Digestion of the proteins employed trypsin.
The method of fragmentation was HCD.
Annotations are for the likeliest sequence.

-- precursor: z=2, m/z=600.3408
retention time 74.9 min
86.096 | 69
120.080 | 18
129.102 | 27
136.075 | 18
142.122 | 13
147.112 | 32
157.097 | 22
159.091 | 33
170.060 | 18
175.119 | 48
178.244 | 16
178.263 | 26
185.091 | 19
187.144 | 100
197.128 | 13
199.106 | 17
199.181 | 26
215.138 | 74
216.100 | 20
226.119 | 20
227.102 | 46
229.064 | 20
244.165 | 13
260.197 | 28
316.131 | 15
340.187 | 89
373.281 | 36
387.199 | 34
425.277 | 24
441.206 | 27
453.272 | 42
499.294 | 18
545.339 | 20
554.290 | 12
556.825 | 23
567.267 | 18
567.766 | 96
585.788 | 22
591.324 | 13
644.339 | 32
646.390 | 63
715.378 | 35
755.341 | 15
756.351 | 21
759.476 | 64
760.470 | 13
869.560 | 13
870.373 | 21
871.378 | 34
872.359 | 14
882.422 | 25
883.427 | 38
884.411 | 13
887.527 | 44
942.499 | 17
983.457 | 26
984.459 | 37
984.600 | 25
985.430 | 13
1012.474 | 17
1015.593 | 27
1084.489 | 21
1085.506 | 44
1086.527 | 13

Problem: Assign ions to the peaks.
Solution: Imm-L/I (86.096) | a2 (157.097) | y1 (175.119) | b2 (185.091) | b4 (441.206) | y9-H2O++ (499.294) | y5 (545.339) | b5 (554.290) | y10++ (556.825) | p-H2O++ (591.324) | y6 (646.390) | y7 (759.476) | y8 (887.527) | y9 (1015.593)

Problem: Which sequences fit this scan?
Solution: SPQQITGSLIR [0.99]

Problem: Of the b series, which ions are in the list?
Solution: b2, b4 and b5.

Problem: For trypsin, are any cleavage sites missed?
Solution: No.